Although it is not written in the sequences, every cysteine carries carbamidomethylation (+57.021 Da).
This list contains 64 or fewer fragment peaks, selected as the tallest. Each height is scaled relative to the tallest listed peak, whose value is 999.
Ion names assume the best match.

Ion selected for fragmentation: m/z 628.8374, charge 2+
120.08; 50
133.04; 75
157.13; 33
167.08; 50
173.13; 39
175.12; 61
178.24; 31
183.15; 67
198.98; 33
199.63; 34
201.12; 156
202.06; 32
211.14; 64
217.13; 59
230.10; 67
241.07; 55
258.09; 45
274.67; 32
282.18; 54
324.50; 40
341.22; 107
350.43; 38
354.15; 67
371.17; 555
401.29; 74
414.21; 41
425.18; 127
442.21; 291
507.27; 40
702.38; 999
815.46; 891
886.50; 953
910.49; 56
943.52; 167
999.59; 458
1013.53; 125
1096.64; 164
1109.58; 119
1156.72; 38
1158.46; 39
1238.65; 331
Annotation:
- y1, 175.12
- y3, 401.29
- y6, 702.38
- y7, 815.46
- y8, 886.50
- y9, 999.59
- y10, 1096.64
- b2, 258.09
- b3, 371.17
- b4, 442.21
- a1, 133.04
- a2, 230.10
- a4, 414.21
- internal PL-CO, 183.15
- internal PL, 211.14
- internal PLA, 282.18
Putative peptide: CPLAIGEDLLR (confidence 0.99)
Modified residues: only the fixed ones
Precursor error: +0.6 ppm
Bond coverage: 7 of 10
Residues the ladder does not order: G6-D8

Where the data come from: The study covers Spodoptera frugiperda and Trichoplusia ni. Sample details: strain: High Five; material: cells; extract: tryptic peptides, high pH reversed-phase prefractionated; method: MaxQuant Andromeda peak list, HCD FTMS. The protease used was trypsin. These are deconvoluted peaks, so an ion of higher charge, the precursor included, can appear at its 1+ m/z.